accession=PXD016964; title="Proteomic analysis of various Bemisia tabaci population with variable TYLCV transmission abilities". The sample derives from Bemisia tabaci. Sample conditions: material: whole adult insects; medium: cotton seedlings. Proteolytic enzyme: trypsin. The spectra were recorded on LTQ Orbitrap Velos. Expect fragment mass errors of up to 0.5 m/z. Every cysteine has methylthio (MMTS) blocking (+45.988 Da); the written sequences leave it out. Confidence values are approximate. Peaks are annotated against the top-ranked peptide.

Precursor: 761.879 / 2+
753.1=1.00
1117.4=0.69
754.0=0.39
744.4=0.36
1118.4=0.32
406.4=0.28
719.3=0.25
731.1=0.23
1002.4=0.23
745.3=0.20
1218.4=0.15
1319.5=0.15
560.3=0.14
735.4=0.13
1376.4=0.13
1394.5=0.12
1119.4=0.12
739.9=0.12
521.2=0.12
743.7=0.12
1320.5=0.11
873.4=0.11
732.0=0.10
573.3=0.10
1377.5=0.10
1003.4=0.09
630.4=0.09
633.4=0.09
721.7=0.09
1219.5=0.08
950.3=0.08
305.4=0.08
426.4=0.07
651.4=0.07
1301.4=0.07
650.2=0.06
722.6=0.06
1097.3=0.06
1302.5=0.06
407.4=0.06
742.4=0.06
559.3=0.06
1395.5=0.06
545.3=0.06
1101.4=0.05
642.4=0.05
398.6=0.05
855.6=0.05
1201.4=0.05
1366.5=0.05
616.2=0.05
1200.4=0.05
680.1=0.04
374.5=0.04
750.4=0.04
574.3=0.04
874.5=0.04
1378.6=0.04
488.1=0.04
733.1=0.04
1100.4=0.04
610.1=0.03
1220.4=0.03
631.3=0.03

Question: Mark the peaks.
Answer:
y5	521.2
a5	545.3
b5	573.3
b5 M+1	574.3
b6	630.4
b6 M+1	631.3
y6	650.2
b7-NH3	742.4
p-H2O^2	753.1
b8	873.4
b8 M+1	874.5
y9	950.3
b9	1002.4
b9 M+1	1003.4
y10	1097.3
b10-NH3	1100.4
b10	1117.4
b10 M+1	1118.4
b11-H2O	1200.4
b11-NH3	1201.4
b11	1218.4
b11 M+1	1219.5
b12-H2O	1301.4
b12	1319.5
b12 M+1	1320.5
y13	1366.5
b13	1376.4
b13 M+1	1377.5

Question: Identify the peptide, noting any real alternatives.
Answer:
1. RIGVFGENEDTTGK	99%

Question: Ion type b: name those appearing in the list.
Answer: b5, b6, b8, b9, b10, b11, b12 and b13.

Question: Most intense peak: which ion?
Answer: The m/z 753.1 peak is p-H2O^2, meaning the whole peptide after loss of water.

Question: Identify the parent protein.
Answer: Calcium-transporting ATPase (BEMITA_LOCUS8786, A0A9P0AED8), residues 641 to 654.